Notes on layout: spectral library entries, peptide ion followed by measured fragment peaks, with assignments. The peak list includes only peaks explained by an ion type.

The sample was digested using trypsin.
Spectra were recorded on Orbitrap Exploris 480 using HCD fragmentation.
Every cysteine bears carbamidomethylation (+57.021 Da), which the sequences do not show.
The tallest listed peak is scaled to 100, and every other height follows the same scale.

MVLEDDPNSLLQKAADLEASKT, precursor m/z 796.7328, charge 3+
101.071	10	imm. Q
102.055	8	y1-H2O
104.053	16	imm. M
159.091	9	y3-H2O^2+
203.121	100	a2
231.116	59	b2
248.161	6	y2
335.193	6	y3
344.201	9	b3
406.228	6	y4
648.361	8	y6
685.297	9	b6-H2O
763.397	6	y7
834.416	9	y8
834.951	5	y16-NH3^2+
843.458	36	y16^2+
900.970	10	y17^2+
901.469	14	y17^2+ iso1
905.460	8	y9
958.486	21	y18^2+
958.988	29	y18^2+ iso1
1013.992	5	y19-H2O^2+
1014.500	10	y19-NH3^2+
1023.011	21	y19^2+
1023.509	38	y19^2+ iso1
1071.037	6	b20^2+
1079.561	40	y20^2+
1274.693	5	y12
Confidence in the match: 0.90

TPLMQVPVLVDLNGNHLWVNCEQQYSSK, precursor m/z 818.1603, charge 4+
101.071	15	imm. Q
102.055	12	imm. E
129.103	21	y1-H2O
133.043	9	imm. C(cam)
136.076	8	imm. Y
147.113	21	y1
159.092	22	imm. W
234.145	12	y2
321.178	18	y3
328.188	25	internal LVD
442.229	10	internal VDLN
484.242	16	y4
569.309	9	internal PLMQV
571.294	20	b5
612.299	13	y5
652.350	12	b6-H2O
670.361	100	b6
740.359	17	y6
764.370	8	y19^3+
767.403	8	b7
866.482	78	b8
869.399	20	y7
921.498	13	b17^2+
925.419	14	y15^2+
973.925	12	y16-NH3^2+
979.572	40	b9
982.444	33	y16^2+
1014.545	15	b18^2+
1029.429	19	y8
1030.456	13	y17-NH3^2+
1038.988	22	y17^2+
1087.992	27	y18-NH3^2+
1096.504	65	y18^2+
1137.520	19	y19-NH3^2+
1143.465	30	y9
1146.038	44	y19^2+
1193.647	8	b11
1194.061	8	y20-NH3^2+
1202.569	17	y20^2+
1242.544	17	y10
1320.671	87	b23-H2O^2+
1428.624	18	y11
Confidence in the match: 0.98

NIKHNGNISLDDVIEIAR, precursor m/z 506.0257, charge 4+
102.055	23	imm. E
110.071	21	imm. H
158.093	7	y1-NH3
175.119	37	y1
200.140	46	a2
228.134	23	b2
246.156	13	y2
301.186	13	y5^2+
359.241	36	y3
431.180	7	internal SLDD
470.273	8	y4-H2O
488.285	100	y4
489.764	11	b9^2+
595.310	8	b11-NH3^2+
601.369	64	y5
603.815	18	b11^2+
652.332	7	b12-H2O^2+
661.330	97	b12^2+
664.348	7	b6
699.360	7	y13-NH3^2+
702.352	11	b13-NH3^2+
710.871	26	b13^2+
891.481	10	b8
Confidence in the match: 0.99

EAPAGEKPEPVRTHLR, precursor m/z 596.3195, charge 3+
101.071	2	internal AG-CO
102.055	7	a1
110.072	2	imm. H
129.066	2	internal AG
141.103	4	internal AP-CO
169.098	3	internal AP
173.092	8	a2
175.119	5	y1
183.077	4	b2-H2O
201.087	4	b2
226.119	2	internal PAG
240.135	1	internal APA
258.145	1	internal EK
280.130	2	b3-H2O
355.161	2	internal PAGE
439.770	7	y7^2+
483.257	2	internal PAGEK
497.282	4	y13^3+
529.631	100	y14^3+
552.819	12	y9^2+
553.314	14	y15^3+
590.321	32	precursor-H2O^3+
616.865	8	y10^2+
681.388	4	y11^2+
709.897	19	y12^2+
736.900	1	y13-NH3^2+
745.417	16	y13^2+
785.431	2	y14-NH3^2+
793.943	27	y14^2+
Confidence in the match: 0.90

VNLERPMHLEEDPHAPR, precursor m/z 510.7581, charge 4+
102.055	10	imm. E
110.072	21	imm. H
169.097	5	internal AP
175.119	5	y1
186.124	3	a2
197.092	5	b2-NH3
207.124	3	internal PH-CO
213.087	3	internal DP
214.119	13	b2
235.119	13	internal PH
240.638	38	y4^2+
243.134	4	internal LE
272.172	10	y2
289.164	100	y5^2+
343.209	23	y3
480.269	14	y4
489.254	7	b8^2+
532.262	3	y9^2+
545.802	4	b9^2+
571.946	4	y14^3+
577.322	17	y5
609.638	16	y15^3+
612.344	3	b5
647.653	15	y16^3+
674.833	6	b11^2+
723.347	4	b12-H2O^2+
723.841	9	b12-NH3^2+
732.353	36	b12^2+
821.394	4	y7
840.441	6	b7
950.436	6	y8
977.501	6	b8
Confidence in the match: 0.99